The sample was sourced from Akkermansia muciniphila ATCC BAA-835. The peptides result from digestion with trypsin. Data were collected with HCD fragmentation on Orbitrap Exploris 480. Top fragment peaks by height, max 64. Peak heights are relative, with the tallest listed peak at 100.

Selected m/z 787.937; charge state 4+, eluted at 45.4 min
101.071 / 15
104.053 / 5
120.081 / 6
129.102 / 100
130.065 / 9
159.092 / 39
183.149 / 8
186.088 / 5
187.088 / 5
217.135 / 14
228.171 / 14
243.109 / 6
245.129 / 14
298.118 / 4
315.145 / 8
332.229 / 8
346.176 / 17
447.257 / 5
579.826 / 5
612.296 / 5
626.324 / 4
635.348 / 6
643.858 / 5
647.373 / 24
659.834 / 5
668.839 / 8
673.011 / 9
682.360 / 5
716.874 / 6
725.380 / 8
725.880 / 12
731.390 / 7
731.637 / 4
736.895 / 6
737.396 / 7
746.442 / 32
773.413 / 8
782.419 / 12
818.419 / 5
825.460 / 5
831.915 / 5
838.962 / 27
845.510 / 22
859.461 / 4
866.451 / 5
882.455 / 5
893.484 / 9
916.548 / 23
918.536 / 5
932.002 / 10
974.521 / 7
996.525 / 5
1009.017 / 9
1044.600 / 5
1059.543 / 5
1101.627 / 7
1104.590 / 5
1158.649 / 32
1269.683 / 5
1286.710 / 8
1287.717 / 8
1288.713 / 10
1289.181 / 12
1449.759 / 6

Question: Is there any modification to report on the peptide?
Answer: None to report.

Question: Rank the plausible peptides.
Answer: KVPFTPGAWHEISLLWQGGQAVVSLDGKK [0.90]

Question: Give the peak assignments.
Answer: imm Q = 101.071, imm F = 120.081, y1-H2O = 129.102, imm W = 159.092, int. QG = 186.088, int. PF-CO = 217.135, b2 = 228.171, int. QGG = 243.109, int. PF = 245.129, int. WQ = 315.145, y3 = 332.229, int. PFT = 346.176, y4 = 447.257, y12^2 = 579.826, y13-NH3^2 = 635.348, y13^2 = 643.858, y6 = 647.373, b12^2 = 682.360, b13-H2O^2 = 716.874, b13^2 = 725.880, y14^2 = 736.895, y14^2 iso1 = 737.396, y7 = 746.442, b14-H2O^2 = 773.413, b14^2 = 782.419, b15^2 = 838.962, y8 = 845.510, y24^3 = 859.461, y9 = 916.548, b16^2 = 932.002, y27^3 = 974.521, y10 = 1044.600, y11 = 1101.627, y12 = 1158.649, y13-NH3 = 1269.683, y13 = 1286.710, y13 iso1 = 1287.717, y13 iso2 = 1288.713

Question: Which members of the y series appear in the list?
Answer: y3, y4, y6, y7, y8, y9, y10, y11, y12, y13, y14, y24 and y27.

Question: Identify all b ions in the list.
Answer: b2, b12, b13, b14, b15 and b16.